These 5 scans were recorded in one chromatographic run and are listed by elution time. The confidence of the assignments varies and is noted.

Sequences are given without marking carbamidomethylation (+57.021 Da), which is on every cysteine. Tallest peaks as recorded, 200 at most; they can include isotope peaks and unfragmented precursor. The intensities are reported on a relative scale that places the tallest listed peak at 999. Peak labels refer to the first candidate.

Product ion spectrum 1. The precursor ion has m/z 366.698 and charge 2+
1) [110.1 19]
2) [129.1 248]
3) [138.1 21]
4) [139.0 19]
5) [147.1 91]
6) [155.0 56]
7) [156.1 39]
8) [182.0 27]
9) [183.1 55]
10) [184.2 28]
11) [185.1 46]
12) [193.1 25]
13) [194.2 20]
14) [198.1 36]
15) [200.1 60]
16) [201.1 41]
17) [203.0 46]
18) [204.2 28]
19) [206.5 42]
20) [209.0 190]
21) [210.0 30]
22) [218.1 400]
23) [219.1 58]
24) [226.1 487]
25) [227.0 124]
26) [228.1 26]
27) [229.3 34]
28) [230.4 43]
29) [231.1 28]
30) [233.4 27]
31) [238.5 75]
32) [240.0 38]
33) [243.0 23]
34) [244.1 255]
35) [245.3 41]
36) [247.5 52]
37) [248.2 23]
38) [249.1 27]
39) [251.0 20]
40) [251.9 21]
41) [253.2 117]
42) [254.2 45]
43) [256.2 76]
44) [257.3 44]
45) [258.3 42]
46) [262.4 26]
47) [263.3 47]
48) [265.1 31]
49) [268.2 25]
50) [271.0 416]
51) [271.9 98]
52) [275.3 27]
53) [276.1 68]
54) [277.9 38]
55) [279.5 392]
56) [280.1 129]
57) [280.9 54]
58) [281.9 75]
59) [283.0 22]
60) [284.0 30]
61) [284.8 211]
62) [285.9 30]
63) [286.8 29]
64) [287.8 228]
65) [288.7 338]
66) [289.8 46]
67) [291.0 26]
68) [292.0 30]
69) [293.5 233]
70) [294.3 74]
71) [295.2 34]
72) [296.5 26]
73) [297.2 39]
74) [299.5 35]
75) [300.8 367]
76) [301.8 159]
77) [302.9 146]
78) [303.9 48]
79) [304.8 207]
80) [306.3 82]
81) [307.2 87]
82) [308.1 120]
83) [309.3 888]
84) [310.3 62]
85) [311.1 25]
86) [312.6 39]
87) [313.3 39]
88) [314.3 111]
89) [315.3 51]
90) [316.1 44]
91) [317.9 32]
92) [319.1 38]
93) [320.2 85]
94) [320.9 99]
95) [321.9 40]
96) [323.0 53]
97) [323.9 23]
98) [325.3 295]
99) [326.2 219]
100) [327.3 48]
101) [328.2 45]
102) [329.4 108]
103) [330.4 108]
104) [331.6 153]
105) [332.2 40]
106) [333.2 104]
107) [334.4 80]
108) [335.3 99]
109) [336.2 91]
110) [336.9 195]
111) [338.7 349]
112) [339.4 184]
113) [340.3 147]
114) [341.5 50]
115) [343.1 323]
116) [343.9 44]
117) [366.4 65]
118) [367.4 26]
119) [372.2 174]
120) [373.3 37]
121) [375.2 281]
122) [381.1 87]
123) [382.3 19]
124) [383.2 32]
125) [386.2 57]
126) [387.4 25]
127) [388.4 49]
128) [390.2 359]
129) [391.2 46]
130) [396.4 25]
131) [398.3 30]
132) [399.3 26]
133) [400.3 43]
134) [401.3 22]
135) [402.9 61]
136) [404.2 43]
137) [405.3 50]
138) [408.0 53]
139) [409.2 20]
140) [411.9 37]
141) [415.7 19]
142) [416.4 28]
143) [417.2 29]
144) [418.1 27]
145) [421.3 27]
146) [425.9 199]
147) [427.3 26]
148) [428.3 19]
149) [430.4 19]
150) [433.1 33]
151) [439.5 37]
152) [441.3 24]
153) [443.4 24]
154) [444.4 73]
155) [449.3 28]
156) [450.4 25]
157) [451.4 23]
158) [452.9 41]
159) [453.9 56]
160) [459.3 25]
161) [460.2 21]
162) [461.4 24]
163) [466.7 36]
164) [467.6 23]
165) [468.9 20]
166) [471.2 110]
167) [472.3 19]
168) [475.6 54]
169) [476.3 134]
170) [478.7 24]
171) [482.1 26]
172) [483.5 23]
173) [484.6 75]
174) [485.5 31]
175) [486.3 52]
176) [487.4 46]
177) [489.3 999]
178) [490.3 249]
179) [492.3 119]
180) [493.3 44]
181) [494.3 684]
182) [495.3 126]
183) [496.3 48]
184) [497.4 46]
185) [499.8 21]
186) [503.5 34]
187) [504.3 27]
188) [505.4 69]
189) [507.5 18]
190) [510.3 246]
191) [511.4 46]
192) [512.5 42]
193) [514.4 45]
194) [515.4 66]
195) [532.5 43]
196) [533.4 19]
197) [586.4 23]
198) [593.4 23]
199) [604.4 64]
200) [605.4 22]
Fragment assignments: nothing assigned
Suggested sequence: no confident match

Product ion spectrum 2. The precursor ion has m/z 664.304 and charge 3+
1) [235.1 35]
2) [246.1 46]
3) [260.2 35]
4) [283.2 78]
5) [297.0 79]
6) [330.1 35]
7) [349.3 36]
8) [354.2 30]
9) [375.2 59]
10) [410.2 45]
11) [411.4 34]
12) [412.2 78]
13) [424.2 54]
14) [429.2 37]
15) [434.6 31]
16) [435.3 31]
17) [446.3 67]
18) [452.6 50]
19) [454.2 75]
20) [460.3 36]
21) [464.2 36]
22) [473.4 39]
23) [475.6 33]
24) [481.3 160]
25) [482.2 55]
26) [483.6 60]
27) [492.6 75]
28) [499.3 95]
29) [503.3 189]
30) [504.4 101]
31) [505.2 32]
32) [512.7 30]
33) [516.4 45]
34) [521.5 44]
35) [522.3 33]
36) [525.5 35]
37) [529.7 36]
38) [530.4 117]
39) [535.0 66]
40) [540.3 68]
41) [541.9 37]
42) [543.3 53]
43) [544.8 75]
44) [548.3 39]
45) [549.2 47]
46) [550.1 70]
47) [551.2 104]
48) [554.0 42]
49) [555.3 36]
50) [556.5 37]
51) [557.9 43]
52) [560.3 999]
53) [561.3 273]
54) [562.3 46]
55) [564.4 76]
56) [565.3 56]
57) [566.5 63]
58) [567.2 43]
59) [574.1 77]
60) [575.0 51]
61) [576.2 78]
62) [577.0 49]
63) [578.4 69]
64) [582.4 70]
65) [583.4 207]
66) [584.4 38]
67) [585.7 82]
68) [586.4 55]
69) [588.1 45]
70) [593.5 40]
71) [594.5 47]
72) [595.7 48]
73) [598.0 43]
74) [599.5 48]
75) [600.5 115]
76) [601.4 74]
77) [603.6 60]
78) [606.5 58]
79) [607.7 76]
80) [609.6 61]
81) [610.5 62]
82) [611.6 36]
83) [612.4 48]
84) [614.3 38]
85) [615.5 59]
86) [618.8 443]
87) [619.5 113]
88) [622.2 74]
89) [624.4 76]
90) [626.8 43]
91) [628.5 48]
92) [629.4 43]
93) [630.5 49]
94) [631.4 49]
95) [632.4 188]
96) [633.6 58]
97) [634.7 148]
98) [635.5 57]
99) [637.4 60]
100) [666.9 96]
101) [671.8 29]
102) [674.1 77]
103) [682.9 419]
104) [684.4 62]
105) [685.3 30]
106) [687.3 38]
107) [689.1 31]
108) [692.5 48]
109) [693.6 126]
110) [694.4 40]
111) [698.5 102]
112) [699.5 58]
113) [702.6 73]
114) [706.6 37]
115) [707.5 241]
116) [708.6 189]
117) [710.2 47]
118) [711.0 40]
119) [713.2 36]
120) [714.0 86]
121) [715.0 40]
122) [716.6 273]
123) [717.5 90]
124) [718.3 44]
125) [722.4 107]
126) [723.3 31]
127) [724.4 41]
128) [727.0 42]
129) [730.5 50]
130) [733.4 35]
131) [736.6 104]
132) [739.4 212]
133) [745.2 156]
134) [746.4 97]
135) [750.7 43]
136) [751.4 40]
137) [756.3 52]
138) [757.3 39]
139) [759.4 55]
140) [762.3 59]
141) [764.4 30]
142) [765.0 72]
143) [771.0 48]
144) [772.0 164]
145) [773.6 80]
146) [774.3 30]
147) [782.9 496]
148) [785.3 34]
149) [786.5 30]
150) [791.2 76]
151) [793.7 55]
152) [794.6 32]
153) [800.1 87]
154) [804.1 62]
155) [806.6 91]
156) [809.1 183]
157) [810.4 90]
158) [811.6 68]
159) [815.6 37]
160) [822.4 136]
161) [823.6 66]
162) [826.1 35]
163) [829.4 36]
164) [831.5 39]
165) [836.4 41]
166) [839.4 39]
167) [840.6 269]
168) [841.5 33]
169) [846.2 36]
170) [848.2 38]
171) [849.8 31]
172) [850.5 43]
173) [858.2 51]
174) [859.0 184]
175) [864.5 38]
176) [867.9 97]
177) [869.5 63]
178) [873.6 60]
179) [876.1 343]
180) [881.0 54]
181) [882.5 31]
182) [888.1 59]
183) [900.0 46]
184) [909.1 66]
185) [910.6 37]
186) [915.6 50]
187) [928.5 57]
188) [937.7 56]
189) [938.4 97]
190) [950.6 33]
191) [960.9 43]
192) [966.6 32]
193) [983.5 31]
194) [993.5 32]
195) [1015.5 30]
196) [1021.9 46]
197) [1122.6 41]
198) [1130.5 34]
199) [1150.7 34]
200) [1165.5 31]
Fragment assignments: nothing assigned
Suggested sequence: unknown

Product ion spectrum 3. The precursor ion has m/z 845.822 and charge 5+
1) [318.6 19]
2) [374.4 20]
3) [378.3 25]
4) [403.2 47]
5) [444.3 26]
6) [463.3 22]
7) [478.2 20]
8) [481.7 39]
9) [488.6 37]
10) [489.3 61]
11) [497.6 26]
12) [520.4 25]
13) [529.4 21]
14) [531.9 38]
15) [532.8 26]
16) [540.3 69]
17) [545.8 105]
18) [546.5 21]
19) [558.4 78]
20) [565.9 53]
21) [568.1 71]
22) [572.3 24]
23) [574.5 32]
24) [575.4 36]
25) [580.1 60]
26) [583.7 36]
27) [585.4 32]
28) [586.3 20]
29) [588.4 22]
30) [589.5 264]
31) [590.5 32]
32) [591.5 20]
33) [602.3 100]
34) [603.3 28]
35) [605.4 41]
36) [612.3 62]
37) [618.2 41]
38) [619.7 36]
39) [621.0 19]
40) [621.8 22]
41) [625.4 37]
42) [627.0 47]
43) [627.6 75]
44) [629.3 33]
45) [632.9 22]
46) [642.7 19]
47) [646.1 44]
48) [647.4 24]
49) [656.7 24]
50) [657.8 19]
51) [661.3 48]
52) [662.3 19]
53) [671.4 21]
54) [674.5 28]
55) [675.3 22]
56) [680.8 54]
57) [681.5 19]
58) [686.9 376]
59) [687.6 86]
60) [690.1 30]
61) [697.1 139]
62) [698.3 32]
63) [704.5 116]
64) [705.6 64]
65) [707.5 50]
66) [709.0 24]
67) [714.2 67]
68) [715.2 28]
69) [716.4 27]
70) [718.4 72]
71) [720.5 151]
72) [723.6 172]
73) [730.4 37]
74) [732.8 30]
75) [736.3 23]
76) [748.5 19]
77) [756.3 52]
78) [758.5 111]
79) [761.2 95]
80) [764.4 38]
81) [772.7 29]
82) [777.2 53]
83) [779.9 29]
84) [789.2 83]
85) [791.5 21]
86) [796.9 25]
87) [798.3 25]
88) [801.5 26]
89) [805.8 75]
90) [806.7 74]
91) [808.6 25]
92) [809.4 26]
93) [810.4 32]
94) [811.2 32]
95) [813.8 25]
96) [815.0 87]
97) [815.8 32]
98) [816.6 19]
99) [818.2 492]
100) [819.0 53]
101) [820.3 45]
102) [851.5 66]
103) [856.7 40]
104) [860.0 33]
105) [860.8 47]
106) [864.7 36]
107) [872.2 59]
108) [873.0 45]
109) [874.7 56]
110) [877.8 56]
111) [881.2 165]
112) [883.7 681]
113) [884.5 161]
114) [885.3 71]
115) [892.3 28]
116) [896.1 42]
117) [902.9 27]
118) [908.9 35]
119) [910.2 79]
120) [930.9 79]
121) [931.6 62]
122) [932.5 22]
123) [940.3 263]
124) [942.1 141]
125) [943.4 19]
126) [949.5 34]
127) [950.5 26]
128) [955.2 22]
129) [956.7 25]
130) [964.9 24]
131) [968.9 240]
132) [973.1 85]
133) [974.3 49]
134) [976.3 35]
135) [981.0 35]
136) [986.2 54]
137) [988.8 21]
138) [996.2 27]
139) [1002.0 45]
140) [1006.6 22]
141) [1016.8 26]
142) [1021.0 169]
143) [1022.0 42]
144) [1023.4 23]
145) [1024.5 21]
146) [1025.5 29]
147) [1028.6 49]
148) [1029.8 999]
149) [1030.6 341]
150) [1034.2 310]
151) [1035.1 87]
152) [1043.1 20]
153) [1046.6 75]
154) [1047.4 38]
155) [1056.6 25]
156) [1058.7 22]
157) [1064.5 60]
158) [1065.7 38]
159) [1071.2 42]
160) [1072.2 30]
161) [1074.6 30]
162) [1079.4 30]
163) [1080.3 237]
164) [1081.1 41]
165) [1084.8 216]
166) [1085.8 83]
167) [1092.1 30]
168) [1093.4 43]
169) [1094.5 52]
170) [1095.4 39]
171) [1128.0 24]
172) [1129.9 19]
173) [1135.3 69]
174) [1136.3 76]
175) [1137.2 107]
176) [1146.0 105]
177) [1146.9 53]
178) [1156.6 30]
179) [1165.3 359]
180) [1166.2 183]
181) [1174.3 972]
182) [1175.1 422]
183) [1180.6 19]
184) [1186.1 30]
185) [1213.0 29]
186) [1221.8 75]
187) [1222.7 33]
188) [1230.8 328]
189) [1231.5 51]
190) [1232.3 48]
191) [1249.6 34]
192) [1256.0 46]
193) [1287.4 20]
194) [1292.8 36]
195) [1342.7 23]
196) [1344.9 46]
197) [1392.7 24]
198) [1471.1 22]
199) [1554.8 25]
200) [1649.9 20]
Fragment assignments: 1029.8 (y17++); 1174.3 (y20++); 883.7 (b16++); 818.2 (b15++); 1165.3 (y20-H2O++); 1230.8 (y21++); 1034.2 (b19++); 589.5 (y9++); 940.3 (b17++); 968.9 (b18++); 1080.3 (y18++); 1084.8 (b20++); 723.6 (b20+++); 881.2 (y14++); 720.5 (y18+++); 697.1 (b13++); 704.5 (b6); 1146.0 (y19++); 761.2 (b14++); 789.2 (y12++); 1046.6 (b10); 705.6 (b6 M+1); 1064.5 (y8); 820.3 (y6); 605.4 (b5); 1065.7 (y8 M+1); 949.5 (y7); 950.5 (y7 M+1); 1392.7 (b13)
Suggested sequence: LKHLIVTPSGCGEQNMIGMTPTVIAVHYLDETEQWEK
Probability correct: 99%
Modifications: only the fixed ones | Calculated monoisotopic mass: 4224.0694 Da | Bonds covered: 17 of 36

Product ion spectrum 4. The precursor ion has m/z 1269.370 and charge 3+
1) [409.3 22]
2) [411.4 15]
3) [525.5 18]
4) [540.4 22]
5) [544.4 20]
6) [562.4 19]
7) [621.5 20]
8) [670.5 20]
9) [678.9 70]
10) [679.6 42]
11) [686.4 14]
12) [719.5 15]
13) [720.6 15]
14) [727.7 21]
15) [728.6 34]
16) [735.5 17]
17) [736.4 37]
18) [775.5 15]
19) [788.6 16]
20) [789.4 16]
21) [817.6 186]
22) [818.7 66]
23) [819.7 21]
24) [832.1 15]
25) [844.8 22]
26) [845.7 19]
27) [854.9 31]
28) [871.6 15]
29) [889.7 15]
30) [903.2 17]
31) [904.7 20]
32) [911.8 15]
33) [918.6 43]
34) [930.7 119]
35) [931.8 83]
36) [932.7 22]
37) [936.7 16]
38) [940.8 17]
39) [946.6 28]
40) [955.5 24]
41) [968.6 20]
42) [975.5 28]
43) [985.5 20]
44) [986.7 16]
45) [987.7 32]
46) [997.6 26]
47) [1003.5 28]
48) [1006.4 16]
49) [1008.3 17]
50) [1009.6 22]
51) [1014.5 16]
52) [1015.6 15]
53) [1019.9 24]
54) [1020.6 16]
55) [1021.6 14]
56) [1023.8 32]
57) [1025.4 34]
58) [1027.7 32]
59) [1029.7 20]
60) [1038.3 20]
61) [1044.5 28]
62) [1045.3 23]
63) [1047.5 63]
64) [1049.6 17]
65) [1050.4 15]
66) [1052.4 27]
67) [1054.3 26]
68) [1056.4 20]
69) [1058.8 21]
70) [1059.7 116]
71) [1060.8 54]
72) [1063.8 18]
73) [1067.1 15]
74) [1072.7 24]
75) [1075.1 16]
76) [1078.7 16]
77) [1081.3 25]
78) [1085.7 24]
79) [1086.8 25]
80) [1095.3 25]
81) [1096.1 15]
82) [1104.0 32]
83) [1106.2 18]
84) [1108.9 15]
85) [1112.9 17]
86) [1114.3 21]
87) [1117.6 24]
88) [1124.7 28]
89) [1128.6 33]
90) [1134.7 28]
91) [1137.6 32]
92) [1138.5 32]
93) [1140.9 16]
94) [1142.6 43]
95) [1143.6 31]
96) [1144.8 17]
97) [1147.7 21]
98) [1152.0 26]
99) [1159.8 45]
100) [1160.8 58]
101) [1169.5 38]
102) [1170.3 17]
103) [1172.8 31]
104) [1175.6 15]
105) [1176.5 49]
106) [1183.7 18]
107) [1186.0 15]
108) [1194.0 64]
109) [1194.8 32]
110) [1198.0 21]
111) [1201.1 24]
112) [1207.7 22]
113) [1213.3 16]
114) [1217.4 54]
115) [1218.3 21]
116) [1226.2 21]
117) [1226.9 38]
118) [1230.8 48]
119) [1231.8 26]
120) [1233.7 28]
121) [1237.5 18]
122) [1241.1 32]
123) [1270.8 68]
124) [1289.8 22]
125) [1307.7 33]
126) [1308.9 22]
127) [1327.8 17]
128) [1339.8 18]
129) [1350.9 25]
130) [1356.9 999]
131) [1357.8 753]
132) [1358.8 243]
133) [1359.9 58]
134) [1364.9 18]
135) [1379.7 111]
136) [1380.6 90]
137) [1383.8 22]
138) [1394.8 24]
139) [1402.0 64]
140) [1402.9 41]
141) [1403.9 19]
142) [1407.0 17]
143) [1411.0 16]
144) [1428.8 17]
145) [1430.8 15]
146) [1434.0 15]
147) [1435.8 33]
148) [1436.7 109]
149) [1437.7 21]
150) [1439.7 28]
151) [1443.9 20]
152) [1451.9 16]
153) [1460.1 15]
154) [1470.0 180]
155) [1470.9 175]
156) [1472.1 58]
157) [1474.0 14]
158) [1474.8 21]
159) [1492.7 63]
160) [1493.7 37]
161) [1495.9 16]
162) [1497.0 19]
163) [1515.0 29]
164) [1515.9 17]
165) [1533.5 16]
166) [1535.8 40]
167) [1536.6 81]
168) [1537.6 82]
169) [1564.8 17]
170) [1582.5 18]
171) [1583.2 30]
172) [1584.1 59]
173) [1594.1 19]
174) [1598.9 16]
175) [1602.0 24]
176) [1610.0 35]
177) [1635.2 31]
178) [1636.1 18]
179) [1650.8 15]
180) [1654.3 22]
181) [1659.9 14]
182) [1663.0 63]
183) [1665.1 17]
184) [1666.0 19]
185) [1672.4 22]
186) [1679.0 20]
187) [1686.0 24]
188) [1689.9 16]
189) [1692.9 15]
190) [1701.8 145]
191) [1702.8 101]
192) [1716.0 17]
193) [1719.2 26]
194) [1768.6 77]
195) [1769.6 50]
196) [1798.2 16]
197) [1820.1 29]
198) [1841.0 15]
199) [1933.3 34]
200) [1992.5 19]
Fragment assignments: 1356.9 (y12); 1357.8 (y12 M+1); 817.6 (y7); 1470.0 (y13); 1470.9 (y13 M+1); 1701.8 (y31++); 930.7 (y8); 1059.7 (y9); 1379.7 (y25++); 931.8 (y8 M+1); 818.7 (y7 M+1); 1663.0 (b16); 1060.8 (y9 M+1); 736.4 (b7); 1172.8 (y10); 1583.2 (y14); 1350.9 (y24++); 1072.7 (y19++)
Suggested sequence: AVSM[Oxidation]PSFSILGSDVRVPSYTLILPSLELPVLHVPR
Probability correct: 99%
Modifications: oxidation on M4 | Calculated monoisotopic mass: 3805.0852 Da | Bonds covered: 12 of 34

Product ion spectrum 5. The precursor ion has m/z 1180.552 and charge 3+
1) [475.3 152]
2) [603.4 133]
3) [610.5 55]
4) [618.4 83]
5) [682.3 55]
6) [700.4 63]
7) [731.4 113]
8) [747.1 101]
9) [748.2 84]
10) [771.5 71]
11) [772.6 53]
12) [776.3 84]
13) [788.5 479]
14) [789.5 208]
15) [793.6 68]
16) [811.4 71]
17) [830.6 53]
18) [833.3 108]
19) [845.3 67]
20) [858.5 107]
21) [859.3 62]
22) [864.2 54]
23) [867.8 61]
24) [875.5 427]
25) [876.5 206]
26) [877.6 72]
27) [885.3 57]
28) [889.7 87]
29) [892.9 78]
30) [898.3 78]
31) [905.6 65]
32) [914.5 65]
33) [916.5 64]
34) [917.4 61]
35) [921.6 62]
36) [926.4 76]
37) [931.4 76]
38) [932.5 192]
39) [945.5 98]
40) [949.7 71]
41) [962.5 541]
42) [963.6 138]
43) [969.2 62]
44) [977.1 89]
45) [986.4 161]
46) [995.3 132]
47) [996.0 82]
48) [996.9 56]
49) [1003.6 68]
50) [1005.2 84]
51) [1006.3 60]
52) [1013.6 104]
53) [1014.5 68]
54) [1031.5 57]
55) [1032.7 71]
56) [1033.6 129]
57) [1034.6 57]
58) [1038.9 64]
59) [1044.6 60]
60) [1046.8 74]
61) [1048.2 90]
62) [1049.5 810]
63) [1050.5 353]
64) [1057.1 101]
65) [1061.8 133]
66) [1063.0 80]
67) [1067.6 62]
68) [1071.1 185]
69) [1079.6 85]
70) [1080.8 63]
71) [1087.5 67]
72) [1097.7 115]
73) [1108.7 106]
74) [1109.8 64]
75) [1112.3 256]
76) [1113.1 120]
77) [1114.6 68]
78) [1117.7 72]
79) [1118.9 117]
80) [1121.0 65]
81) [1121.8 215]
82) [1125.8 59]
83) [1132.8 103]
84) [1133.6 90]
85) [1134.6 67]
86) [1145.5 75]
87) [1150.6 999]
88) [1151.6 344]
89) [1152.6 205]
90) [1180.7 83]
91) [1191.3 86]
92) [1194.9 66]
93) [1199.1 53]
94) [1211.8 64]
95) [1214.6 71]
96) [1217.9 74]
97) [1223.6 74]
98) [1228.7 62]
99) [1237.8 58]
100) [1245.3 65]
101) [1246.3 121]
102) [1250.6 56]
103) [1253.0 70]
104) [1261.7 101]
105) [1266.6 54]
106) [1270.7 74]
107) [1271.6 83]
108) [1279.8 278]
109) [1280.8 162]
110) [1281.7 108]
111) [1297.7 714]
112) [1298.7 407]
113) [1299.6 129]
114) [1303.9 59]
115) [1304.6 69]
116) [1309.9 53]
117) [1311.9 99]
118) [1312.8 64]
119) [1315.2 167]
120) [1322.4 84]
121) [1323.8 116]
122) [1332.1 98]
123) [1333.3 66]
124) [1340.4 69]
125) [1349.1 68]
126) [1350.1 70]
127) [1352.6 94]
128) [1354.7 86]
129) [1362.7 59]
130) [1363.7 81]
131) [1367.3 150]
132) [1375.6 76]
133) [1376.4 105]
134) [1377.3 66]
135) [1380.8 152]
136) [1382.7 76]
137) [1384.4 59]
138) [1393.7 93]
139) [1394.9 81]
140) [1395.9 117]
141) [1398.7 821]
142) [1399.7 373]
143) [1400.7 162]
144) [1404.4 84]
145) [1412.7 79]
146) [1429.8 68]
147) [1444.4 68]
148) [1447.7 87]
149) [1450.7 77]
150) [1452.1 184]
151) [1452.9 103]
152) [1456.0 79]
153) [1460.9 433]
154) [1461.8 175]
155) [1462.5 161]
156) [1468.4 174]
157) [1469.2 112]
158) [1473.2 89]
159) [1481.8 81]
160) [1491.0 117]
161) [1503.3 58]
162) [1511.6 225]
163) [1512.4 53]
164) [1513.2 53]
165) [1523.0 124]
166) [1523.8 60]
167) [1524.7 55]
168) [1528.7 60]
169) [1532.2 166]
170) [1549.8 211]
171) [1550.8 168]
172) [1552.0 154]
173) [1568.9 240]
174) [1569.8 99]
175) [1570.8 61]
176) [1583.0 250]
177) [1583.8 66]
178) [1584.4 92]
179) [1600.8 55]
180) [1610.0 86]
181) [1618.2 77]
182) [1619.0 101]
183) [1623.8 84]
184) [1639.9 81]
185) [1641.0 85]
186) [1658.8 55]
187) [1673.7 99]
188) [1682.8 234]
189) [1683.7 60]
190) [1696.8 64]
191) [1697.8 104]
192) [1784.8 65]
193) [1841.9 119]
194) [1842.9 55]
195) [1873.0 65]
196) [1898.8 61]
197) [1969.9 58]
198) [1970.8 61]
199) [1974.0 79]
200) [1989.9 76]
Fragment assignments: nothing assigned
Suggested sequence: no peptide assigned

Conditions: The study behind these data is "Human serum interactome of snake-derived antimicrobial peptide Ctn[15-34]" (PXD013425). Species of origin: Homo sapiens. The digest was prepared with trypsin. Instrument and fragmentation method: LTQ Orbitrap Velos, CID. Expect fragment mass errors of up to 0.5 m/z.